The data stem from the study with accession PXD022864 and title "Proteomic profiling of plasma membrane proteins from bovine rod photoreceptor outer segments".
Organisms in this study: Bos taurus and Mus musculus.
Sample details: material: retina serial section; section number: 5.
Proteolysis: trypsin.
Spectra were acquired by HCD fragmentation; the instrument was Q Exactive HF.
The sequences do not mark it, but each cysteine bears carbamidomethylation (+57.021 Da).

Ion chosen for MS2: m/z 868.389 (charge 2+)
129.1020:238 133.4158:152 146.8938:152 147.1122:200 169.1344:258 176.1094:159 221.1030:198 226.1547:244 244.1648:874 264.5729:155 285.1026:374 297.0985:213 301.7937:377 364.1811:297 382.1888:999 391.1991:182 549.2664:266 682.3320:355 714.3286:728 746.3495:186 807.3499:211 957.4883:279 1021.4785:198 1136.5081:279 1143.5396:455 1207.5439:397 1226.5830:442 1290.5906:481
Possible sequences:
  LMHM(ox)ADTIEEGTM(ox)PK | very high
Mods: oxidation on M4 and oxidation on M13
Chemical formula: C71H118N18O26S3
Monoisotopic mass: 1734.7627 Da
Explained intensity: 59%
Cleavages seen: 9 of 14
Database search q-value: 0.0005
Order taken from the database: L1-H3, T7-I8, G11-T12
Labelled peaks: y1 = 147.11, y2 = 244.16, y3 = 391.20, y5 = 549.27, y7 = 807.35, y9 = 1021.48, y10 = 1136.51, y11 = 1207.54, b3 = 382.19, y1-H2O = 129.10, y2-H2O = 226.15, y9-CH4SO = 957.49, y11-CH4SO = 1143.54, b3-H2O = 364.18, internal HM(ox) = 285.10